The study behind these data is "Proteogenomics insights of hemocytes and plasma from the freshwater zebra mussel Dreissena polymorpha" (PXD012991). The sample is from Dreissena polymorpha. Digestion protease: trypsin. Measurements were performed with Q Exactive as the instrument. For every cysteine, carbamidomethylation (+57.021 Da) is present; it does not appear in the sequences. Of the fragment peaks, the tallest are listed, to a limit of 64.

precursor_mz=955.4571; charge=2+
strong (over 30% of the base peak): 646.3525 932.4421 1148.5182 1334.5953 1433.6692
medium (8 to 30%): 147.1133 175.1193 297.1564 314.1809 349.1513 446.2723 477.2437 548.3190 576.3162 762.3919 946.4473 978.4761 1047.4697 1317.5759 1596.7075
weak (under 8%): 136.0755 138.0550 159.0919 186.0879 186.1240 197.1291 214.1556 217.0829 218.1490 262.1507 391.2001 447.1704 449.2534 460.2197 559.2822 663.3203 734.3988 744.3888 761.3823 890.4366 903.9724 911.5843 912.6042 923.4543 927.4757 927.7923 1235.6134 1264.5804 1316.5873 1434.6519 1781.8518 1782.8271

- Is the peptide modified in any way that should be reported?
  No, there is none to report.

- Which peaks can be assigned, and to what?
  y1 175.1193, y2 262.1507, y4 446.2723, y6 646.3525, y7 761.3823, y9 932.4421, y10 1047.4697, y11 1148.5182, y12 1334.5953, y13 1433.6692, b2 186.1240, b3 314.1809, b4 477.2437, b5 576.3162, b6 762.3919, b8 978.4761, y12-H2O 1316.5873, b3-NH3 297.1564, b4-NH3 460.2197, b5-NH3 559.2822, b6-H2O 744.3888, b12-H2O 1317.5759, a4 449.2534, a5 548.3190, a6 734.3988, prec-H2O 2+ 946.4473, internal-GQ 186.0879, internal-TD 217.0829, internal-GQY 349.1513, internal-QYV 391.2001, immonium Y 136.0755, immonium W 159.0919

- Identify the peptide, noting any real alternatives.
  * KGQYVWTDGNDAEAISR	almost certain

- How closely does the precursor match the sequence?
  Taking 955.4556 as the calculated m/z, the error equals +1.6 ppm.

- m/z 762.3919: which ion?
  At m/z 762.3919 the ion is b6, which denotes the first 6 residues (KGQYVW), charge 1+.

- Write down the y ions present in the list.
  y1, y2, y4, y6, y7, y9, y10, y11, y12 and y13.

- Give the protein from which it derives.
  fumarate hydratase (DPMN_075402, A0A9D4BMM3), residues 147 to 163; number of other genes with the same peptide: 1.